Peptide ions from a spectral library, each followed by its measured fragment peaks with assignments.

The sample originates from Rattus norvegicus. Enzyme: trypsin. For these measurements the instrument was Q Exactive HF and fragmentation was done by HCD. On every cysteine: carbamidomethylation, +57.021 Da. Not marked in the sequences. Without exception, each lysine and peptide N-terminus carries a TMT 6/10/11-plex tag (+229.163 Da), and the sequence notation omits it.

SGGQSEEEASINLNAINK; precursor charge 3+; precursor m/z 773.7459
[
- 102.055 [18] immonium E
- 110.072 [4]
- 120.081 [4]
- 136.076 [3]
- 169.134 [3]
- 173.129 [5] int SI-CO
- 175.120 [4]
- 186.087 [4] int GQ
- 200.140 [8] int IN-CO
- 201.124 [4] int SI
- 228.135 [20] int IN
- 230.171 [40] cleaved tag
- 241.083 [5] int EE-H2O
- 248.181 [6]
- 252.098 [4]
- 259.093 [17] int EE
- 270.109 [7]
- 299.172 [8] int LNA
- 314.667 [3]
- 315.166 [8] int SIN
- 329.240 [5]
- 330.131 [3] int EEA
- 342.178 [5] int NLN
- 376.276 [39] y1
- 377.233 [7]
- 377.286 [5]
- 379.189 [9]
- 388.194 [4]
- 413.215 [9] int NLNA
- 443.711 [5]
- 452.715 [16]
- 473.289 [6] y2-NH3
- 489.365 [3]
- 490.320 [100] y2
- 508.228 [5]
- 517.236 [21]
- 547.345 [3]
- 552.754 [11]
- 559.304 [22] b4
- 574.294 [7]
- 586.338 [7]
- 587.260 [12]
- 587.778 [12]
- 596.270 [9]
- 603.404 [59] y3
- 613.334 [3]
- 628.325 [4] b5-H2O
- 643.807 [4]
- 644.299 [4]
- 646.337 [15] b5
- 660.377 [17]
- 661.366 [9]
- 674.442 [37] y4
- 689.406 [3]
- 690.411 [5]
- 692.415 [4]
- 741.420 [12]
- 745.465 [5]
- 746.455 [6]
- 747.383 [3] a6
- 756.444 [5]
- 757.376 [4] b6-H2O
- 764.924 [6]
- 766.377 [21]
- 768.403 [4]
- 771.461 [9] y5-NH3
- 775.376 [37] b6
- 788.484 [51] y5
- 799.455 [4]
- 814.886 [3]
- 850.407 [6]
- 858.917 [17]
- 884.540 [3] y6-NH3
- 901.573 [13] y6
- 904.422 [31] b7
- 981.563 [3]
- 998.589 [9] y7-NH3
- 1000.574 [5]
- 1015.615 [25] y7
- 1017.598 [4]
- 1018.547 [3]
- 1019.558 [5]
- 1026.573 [4]
- 1033.464 [26] b8
- 1057.603 [8]
- 1058.591 [6]
- 1104.502 [25] b9
- 1128.693 [3] y8
- 1147.578 [3]
- 1170.677 [3]
- 1173.523 [35] b10-H2O
- 1191.535 [26] b10
- 1215.733 [5] y9
- 1217.641 [4]
- 1286.593 [7]
- 1304.617 [10] b11
- 1387.740 [3]
- 1388.763 [8]
- 1389.769 [10]
- 1418.668 [8] b12
]
Confidence: 99%